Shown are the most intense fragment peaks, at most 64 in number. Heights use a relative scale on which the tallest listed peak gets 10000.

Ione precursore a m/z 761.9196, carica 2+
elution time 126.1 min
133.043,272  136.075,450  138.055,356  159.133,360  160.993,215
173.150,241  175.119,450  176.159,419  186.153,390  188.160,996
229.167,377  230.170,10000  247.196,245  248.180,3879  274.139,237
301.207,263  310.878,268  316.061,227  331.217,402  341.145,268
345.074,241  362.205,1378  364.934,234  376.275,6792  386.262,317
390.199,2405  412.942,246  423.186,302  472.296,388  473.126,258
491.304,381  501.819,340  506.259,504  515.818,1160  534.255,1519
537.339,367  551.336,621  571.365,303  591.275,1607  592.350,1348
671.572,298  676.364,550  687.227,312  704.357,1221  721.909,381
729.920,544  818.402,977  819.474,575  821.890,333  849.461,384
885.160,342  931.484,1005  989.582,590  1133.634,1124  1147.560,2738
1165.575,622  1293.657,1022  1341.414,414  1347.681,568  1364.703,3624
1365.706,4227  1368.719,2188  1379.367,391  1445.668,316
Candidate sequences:
1) [TMT6plex]-C[Carbamidomethyl]GSGLGGLTDK[TMT6plex] - 0.99
Modified residues: a TMT 6/10/11-plex tag on the N-terminus, carbamidomethylation on C1 and a TMT 6/10/11-plex tag on K11 | Elemental formula: C58[13C]8H113N15[15N]2O21S | Error: +1.3 ppm | Backbone bonds with an ion: 8 of 10 | Protein's organism: Homo sapiens | Measured neutral mass: 1521.825 Da | Termini: one end was not made by the enzyme | Order not fixed by the main ion series: G2-S3
Interpreted peaks: y_1 376.28, y_2 491.30, y_3 592.35, y_6 819.47, y_8 989.58, y_10 1133.63, b_1 390.20, b_3 534.26, b_4 591.28, b_5 704.36, b_7 818.40, b_8 931.48, b_10 1147.56, a_1 362.21, a_3 506.26, a_5 676.36, immonium C(cam) 133.04, tag ion 230.17

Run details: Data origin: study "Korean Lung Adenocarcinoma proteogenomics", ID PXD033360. The sample was prepared from Homo sapiens. Sample conditions: material: lung tissue; clinical group: never-smoker lung adenocarcinoma without EGFR or ALK alteration; extract: tryptic peptides, high-pH reversed-phase fraction, global proteome; fraction: 22. Protease: trypsin. The measurements used Q Exactive as the mass spectrometer and HCD for fragmentation.